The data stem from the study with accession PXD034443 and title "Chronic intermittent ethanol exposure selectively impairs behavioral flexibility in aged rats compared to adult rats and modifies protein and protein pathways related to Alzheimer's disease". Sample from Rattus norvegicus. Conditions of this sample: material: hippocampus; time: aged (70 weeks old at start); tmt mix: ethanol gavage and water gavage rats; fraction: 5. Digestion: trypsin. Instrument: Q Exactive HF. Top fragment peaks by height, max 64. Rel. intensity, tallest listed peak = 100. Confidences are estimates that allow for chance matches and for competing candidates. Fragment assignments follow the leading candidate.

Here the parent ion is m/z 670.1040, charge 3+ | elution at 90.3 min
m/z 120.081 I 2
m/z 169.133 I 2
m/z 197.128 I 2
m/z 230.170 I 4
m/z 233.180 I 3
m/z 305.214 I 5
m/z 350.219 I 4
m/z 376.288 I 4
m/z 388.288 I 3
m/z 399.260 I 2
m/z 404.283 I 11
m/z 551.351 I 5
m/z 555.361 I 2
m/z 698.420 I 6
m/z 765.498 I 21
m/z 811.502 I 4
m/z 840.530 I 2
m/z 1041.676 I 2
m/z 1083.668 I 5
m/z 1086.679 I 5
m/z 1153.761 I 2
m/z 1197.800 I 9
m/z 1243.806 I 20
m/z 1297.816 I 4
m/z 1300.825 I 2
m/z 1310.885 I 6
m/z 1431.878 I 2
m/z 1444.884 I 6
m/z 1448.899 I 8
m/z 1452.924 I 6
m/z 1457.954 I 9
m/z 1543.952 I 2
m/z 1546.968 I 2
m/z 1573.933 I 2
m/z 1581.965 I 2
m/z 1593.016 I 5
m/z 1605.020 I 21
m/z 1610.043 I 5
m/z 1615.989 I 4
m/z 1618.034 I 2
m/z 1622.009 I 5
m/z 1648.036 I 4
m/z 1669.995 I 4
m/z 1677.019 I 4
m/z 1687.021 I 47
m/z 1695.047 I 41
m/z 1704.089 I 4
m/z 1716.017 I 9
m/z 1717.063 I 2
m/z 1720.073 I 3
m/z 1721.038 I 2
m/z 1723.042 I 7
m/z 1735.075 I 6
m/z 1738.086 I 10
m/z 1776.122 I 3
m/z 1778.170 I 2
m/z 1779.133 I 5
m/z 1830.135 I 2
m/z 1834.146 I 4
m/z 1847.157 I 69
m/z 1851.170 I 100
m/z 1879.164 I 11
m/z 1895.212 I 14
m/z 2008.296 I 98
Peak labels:
  120.081 immonium F
  305.214 tag ion
  376.288 a1
  399.260 y4
  404.283 b1
  551.351 b2
  555.361 y5
  698.420 b3
  765.498 y7
  811.502 b4
  1197.800 y8
  1243.806 b5
  1310.885 y9
  1457.954 y10
  1593.016 b8-NH3
  1605.020 y11
  1610.043 b8
  2008.296 parent
Matches:
  (+304.21)-VFFLK(+304.21)PLRPVAL, very high
PTMs: a TMTpro tag on the N-terminus and a TMTpro tag on K5
Molecular formula: C87[13C]14H164N18[15N]4O19
Error: +0.4 ppm
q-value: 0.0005
Peptide ends: one end was not made by the enzyme
Order not shown by the fragments: P6-L7, P9-L12